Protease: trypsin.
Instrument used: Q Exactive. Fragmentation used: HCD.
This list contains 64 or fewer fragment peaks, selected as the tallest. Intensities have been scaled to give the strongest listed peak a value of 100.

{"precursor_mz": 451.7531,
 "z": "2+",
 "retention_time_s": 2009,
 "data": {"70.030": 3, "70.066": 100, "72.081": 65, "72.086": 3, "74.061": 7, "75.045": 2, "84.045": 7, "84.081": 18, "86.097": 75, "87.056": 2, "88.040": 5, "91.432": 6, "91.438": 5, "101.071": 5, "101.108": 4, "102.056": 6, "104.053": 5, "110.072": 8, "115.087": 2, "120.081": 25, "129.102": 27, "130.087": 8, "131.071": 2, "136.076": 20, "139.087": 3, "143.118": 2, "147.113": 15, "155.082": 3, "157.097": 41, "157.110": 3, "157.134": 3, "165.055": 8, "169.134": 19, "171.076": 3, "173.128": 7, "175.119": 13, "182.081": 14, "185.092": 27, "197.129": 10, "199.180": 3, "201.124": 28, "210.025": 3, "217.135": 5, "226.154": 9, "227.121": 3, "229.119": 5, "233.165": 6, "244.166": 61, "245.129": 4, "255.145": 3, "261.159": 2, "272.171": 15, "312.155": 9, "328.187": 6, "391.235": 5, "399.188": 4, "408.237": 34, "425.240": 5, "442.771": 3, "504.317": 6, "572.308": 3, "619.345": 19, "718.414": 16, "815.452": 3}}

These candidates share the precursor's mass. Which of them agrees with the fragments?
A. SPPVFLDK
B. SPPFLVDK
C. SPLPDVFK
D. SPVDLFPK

D

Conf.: 0.99
Assignments: y1+ +K 147.113, y2+ +P 244.166, y3+ +F 391.235, y4+ +L 504.317, y5+ +D 619.345, y6+ +V 718.414, y7++ +P 408.237, b2+ +SP 185.092, b4+ +VD 399.188, y1-H2O+ 129.102, y1-NH3+ 130.087, y2-H2O+ 226.154, a2+ 157.097, PV-CO internal 169.134, PV internal 197.129, DL-CO internal 201.124, FP-CO internal 217.135, DL internal 229.119, LF-CO internal 233.165, FP internal 245.129, LF internal 261.159, PVD internal 312.155, VDL internal 328.187, PVDL internal 425.240, PVDLF internal 572.308, P immonium 70.066, V immonium 72.081, K-NH3 immonium 84.081, L/I immonium 86.097, D immonium 88.040, K immonium 101.108, F immonium 120.081